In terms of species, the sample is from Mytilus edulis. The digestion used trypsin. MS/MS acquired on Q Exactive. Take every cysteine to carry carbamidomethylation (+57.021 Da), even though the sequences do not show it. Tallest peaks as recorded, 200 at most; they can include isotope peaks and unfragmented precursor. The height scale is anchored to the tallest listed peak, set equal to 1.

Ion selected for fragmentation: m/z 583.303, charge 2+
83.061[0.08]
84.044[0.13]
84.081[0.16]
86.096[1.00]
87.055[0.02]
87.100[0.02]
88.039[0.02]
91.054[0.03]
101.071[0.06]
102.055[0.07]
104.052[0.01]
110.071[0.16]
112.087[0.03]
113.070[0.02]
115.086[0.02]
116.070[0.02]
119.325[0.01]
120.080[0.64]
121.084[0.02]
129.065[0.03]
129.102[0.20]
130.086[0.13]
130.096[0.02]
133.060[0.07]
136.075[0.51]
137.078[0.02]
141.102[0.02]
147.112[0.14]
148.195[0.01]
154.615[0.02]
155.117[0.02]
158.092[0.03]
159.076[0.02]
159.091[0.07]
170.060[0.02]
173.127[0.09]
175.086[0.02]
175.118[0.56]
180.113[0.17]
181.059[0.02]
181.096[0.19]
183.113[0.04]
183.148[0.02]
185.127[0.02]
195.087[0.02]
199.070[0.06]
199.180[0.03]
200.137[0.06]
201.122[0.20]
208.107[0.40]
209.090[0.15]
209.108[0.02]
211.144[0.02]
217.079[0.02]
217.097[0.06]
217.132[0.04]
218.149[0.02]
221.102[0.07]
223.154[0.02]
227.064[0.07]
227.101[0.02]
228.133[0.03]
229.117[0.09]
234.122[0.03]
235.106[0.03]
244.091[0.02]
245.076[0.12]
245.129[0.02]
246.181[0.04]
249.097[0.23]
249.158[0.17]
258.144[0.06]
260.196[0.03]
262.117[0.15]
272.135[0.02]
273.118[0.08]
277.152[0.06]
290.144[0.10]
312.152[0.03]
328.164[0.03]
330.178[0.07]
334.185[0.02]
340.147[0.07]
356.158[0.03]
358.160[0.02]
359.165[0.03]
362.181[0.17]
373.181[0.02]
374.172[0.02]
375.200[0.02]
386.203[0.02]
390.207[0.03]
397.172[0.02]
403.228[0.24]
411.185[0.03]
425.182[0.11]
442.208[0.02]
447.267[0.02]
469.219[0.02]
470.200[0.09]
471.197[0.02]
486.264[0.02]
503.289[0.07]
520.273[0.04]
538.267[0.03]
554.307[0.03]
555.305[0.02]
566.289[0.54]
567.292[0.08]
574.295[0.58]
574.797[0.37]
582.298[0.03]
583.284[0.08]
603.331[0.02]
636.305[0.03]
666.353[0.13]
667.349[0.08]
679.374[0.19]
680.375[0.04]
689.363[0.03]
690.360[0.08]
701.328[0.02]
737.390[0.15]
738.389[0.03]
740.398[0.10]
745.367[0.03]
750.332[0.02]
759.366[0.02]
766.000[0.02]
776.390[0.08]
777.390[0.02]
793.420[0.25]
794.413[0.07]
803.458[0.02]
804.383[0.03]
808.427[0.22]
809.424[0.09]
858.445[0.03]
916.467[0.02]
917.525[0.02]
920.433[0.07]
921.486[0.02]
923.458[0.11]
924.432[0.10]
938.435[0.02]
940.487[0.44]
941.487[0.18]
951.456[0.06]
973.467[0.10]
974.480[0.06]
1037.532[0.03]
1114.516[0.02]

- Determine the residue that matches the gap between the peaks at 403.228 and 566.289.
  Subtraction gives 163.061, which matches the residue mass of tyrosine (Y) (163.063).

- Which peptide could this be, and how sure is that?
  QPFNLYLDR
Estimated confidence: 99%

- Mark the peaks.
  86.10	imm(L/I)
120.08	imm(F)
574.30	prec-H2O++
175.12	y1
566.29	y4
136.08	imm(Y)
940.49	y7
208.11	b2-H2O
574.80	prec-H2O++ iso1
793.42	y6
403.23	y3
201.12	internal LD-CO
679.37	y5
941.49	y7 iso1
249.16	internal LY-CO
209.09	b2-NH3
262.12	internal FN
84.04	imm(Q-NH3)
923.46	y7-NH3
290.14	y2
973.47	b8-H2O
229.12	internal LD
470.20	b4-NH3
567.29	y4 iso1
273.12	y2-NH3
776.39	y6-NH3
101.07	a1
200.14	internal NL-CO
277.15	internal LY
217.13	internal PF-CO
680.38	y5 iso1
112.09	imm(R-NH3)
234.12	internal FN-CO
858.45	b7-H2O
356.16	b3-NH3
1037.53	y8
745.37	b6-H2O
228.13	internal NL
538.27	internal FNLY
158.09	y1-NH3
121.08	imm(F) iso1
87.10	imm(L/I) iso1
88.04	imm(D)
469.22	b4-H2O
375.20	internal FNL
386.20	y3-NH3
272.14	y2-H2O
245.13	internal PF
373.18	b3
777.39	y6-NH3 iso1
209.11	b2-H2O iso1
137.08	imm(Y) iso1
87.06	imm(N)

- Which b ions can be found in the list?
  b3.

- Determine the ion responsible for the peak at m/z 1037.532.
  Ion y8 is the peak at m/z 1037.532: the last 8 residues (PFNLYLDR), charge 1+.

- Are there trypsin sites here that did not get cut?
  None were missed.